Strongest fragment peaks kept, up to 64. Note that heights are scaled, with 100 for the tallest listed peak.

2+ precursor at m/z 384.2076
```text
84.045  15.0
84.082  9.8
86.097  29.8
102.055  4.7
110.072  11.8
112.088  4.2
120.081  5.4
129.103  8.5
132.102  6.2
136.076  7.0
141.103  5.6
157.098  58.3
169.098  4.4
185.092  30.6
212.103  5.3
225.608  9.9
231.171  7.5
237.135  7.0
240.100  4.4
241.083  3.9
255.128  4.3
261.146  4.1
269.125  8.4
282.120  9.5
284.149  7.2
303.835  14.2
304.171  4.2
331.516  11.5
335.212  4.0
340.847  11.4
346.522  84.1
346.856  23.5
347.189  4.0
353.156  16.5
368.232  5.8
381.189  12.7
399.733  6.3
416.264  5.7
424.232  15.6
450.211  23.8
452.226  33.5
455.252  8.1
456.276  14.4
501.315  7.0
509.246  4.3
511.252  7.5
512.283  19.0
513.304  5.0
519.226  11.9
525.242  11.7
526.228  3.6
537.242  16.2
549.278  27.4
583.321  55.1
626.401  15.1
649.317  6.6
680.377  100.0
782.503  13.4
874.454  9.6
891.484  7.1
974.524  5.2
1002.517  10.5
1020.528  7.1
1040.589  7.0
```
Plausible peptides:
1. SPAGSHVL	confident, 99%
Formula: C33H54N10O11; Monoisotopic mass: 766.3974 Da; Error: +4.3 ppm; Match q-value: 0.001; Source protein: Nucleolar protein 9 (NOP9, Q86U38); Order not fixed by the main ion series: G4-S5
Ion assignments:
- immonium L/I, 86.10
- immonium H, 110.07
- y1, 132.10
- a2, 157.10
- b2, 185.09
- y2, 231.17
- b6(2+), 269.13
- int(GSH), 282.12
- int(AGSH), 353.16
- y3, 368.23
- int(GSHV), 381.19
- int(PAGSH), 450.21
- a6, 509.25
- y5, 512.28
- b6-H2O, 519.23
- b6, 537.24
- int(PAGSHV), 549.28
- y6, 583.32
- y7, 680.38

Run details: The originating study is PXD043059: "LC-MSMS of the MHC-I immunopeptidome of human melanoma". This one is from Homo sapiens. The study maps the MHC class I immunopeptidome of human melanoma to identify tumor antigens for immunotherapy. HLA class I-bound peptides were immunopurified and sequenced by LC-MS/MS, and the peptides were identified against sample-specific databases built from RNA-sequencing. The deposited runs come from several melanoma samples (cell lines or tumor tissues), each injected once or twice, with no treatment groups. Recorded for this sample: extract: MHC class I immunoprecipitated peptides. The analysis was done without digesting the sample with a protease. The peptides were measured on orbitrap.